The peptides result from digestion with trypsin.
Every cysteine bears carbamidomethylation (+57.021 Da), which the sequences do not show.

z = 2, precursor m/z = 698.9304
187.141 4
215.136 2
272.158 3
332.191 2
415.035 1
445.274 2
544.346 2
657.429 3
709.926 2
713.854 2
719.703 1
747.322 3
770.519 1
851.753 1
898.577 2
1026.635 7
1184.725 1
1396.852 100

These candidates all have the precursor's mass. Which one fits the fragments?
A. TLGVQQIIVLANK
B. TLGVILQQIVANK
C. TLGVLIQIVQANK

A = TLGVQQIIVLANK. For the b and y ions, the match counts are 9 for A, 5 for B and 4 for C.

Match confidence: 99%
Explained peaks:
332.191 → y3
445.274 → y4
544.346 → y5
657.429 → y6
770.519 → y7
898.577 → y8
1026.635 → y9
215.136 → b2
272.158 → b3
187.141 → a2
1396.852 → precursor